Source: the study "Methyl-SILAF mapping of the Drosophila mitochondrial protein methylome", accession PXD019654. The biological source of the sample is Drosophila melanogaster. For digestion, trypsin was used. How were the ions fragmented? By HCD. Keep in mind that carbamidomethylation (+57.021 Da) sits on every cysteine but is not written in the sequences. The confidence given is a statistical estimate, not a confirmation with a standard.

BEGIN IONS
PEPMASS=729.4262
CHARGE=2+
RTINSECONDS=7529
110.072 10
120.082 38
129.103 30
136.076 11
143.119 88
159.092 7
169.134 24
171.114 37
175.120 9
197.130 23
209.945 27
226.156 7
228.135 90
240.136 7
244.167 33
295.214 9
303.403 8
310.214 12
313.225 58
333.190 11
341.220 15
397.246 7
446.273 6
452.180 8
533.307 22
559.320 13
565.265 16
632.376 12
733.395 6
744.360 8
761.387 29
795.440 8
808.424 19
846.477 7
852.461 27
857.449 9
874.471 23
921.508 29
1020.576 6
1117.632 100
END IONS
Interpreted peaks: y2 +PK 244.167; y7 808.424; y8 +L 921.508; y9 +V 1020.576; y10 +P 1117.632; y10²⁺ 559.320; b2 +GI 171.114; b3 +G 228.135; b4 +I 341.220; y1-H2O 129.103; y2-H2O 226.156; a2 143.119; a4 313.225; internal PV-CO 169.134; internal PV 197.130; internal IPV 310.214; internal PVLS 397.246; internal SSNY 452.180; Y immonium 136.076
Interpretation: GIGIPVLSSNYIPK - almost certain
Molecular formula: C68H112N16O19; Monoisotopic mass: 1456.8290 Da; Precursor error: +6.1 ppm; Explained intensity: 67%; Cleavages seen: 7 of 13; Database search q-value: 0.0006; Specificity: one end was not made by the enzyme